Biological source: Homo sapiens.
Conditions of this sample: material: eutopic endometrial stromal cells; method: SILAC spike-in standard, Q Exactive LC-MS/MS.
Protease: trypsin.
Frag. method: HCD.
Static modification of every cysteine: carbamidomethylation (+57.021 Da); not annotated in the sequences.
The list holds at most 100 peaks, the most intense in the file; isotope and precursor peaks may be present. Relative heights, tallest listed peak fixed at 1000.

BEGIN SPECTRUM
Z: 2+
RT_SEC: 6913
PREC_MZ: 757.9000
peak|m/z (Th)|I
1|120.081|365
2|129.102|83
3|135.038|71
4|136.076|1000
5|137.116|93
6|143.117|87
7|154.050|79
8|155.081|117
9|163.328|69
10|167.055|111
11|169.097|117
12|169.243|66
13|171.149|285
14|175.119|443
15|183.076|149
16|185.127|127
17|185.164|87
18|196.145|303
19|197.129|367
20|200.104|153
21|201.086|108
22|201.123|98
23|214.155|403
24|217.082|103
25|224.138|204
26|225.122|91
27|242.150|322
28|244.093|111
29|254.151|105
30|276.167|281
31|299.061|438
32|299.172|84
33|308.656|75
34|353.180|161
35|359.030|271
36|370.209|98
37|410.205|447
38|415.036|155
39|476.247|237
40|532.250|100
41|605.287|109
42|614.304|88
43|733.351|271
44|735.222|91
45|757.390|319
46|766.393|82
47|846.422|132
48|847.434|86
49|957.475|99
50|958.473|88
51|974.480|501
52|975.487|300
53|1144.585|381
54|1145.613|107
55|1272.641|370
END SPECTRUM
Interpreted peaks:
175.119  y(1) +R
276.167  y(2) +T
476.247  y(4) +AE
605.287  y(5) +E
733.351  y(6) +Q
846.422  y(7) +I
974.480  y(8) +Q
1144.585  y(10) +GI
1272.641  y(11) +Q
242.150  b(2) +QL
370.209  b(3) +Q
957.475  y(8)-NH3
224.138  b(2)-H2O
225.122  b(2)-NH3
353.180  b(3)-NH3
410.205  b(4)-NH3
214.155  a(2)
183.076  internal-EA-H2O
201.086  internal-EA
299.172  internal-LQG
958.473  y(8)-NH3 isotope
975.487  y(8) isotope
Likeliest peptide: QLQGIQIQEAETR via the M+1 peak
Certainty: highly likely, 90%
Lower-ranked matches: nothing close
Mods: none; Formula: C63H108N20O23; Calculated monoisotopic mass: 1512.7896 Da; Explained intensity: 48%; Backbone bonds with an ion: 9 of 12; Species: Homo sapiens; Observed mass: 1513.785 Da (M+1 peak); Order not fixed by the main ion series: Q1-L2, G4-I5, A10-E11